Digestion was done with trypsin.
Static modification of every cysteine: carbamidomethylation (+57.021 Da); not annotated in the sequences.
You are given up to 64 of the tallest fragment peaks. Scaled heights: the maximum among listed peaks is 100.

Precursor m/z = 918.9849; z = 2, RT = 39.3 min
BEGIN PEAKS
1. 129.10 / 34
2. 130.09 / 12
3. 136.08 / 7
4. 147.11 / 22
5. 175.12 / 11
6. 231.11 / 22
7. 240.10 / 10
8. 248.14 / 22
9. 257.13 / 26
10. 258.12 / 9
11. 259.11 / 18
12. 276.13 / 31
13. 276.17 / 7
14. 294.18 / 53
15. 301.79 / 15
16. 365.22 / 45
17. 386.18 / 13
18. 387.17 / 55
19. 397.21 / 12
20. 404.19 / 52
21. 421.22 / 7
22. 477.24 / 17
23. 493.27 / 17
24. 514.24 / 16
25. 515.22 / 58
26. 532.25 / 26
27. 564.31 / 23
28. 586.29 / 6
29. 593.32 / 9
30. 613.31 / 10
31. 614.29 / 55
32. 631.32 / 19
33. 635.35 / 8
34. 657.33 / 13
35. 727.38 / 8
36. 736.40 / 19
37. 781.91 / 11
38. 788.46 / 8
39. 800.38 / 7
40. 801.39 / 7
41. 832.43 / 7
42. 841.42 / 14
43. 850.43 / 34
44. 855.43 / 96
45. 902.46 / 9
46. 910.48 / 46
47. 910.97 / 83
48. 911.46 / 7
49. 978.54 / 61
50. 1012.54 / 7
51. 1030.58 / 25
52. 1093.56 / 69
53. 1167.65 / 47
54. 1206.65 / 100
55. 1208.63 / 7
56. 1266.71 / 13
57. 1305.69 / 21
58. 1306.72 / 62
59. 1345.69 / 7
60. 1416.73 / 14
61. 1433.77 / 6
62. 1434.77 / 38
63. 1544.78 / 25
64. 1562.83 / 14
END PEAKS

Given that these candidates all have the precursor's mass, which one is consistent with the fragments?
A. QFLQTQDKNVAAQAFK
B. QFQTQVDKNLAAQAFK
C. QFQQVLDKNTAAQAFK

C

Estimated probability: 0.99
Peak labels: {"y(11)": 1206.65, "y(10)": 1093.56, "y(9)": 978.54, "b(4)-NH3": 515.22, "b(5)-NH3": 614.29, "b(3)-NH3": 387.17, "y(2)": 294.18, "b(3)": 404.19, "y(3)": 365.22, "y(8)": 850.43, "y(1)-H2O": 129.10, "b(2)": 276.13, "b(4)": 532.25, "QQ internal": 257.13, "y(14)-NH3": 1544.78, "y(5)": 564.31, "a(2)": 248.14, "y(1)": 147.11, "y(12)": 1305.69, "y(7)": 736.40, "b(5)": 631.32, "b(2)-NH3": 259.11, "y(4)": 493.27, "b(4)-H2O": 514.24, "y(13)-NH3": 1416.73, "b(7)-H2O": 841.42, "b(3)-H2O": 386.18, "y(1)-NH3": 130.09, "b(5)-H2O": 613.31, "b(2)-H2O": 258.12, "y(6)": 635.35, "b(6)-NH3": 727.38, "y(8)-H2O": 832.43, "y(13)": 1433.77}